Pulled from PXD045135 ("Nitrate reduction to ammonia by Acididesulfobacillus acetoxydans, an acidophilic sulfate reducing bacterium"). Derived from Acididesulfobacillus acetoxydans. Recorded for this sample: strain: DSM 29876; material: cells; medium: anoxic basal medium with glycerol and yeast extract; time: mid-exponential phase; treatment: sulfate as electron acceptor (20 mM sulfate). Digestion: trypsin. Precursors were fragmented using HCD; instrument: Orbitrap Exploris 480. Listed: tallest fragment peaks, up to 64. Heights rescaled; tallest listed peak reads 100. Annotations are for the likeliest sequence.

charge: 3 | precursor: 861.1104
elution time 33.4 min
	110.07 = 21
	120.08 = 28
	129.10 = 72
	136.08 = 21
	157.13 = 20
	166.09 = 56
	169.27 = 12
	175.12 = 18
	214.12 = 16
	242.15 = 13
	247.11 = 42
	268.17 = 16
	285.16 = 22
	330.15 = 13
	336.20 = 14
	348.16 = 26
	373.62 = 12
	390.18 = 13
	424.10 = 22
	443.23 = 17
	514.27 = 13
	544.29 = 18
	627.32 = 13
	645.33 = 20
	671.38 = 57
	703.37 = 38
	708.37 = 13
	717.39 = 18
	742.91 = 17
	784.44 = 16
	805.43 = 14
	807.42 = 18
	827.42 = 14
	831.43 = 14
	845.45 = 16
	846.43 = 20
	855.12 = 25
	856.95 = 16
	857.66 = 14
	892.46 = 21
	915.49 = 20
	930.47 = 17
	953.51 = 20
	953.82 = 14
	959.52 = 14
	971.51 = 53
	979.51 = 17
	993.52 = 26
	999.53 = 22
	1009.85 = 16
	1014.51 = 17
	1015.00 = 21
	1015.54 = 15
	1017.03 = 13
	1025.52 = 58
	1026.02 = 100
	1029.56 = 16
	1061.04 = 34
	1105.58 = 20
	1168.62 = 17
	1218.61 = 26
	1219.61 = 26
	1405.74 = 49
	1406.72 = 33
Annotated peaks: 671.38 -> y6+, 336.20 -> y6++, 1405.74 -> y12+, 703.37 -> y12++, 1025.52 -> y18++, 1061.04 -> y19++ +A, 247.11 -> b2+ +VM[Oxidation], 348.16 -> b3+ +T, 129.10 -> y1-H2O+, 993.52 -> y18-CH4SO++, 1017.03 -> y18-NH3++, 330.15 -> b3-H2O+, 443.23 -> b4-H2O+, 514.27 -> b5-H2O+, 855.12 -> parent-H2O+++, 645.33 -> internal-PGLFET, 120.08 -> imm(F), 1026.02 -> y18++ M+1
Proposed peptide: VM[Oxidation]TIAPGLFETPM[Oxidation]FETLPEAARK
Posterior probability: 0.90
Molecular formula: C116H185N27O35S2
Mass error: +4.9 ppm
Bond coverage: 6 of 22
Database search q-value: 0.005
Taxon: Acididesulfobacillus acetoxydans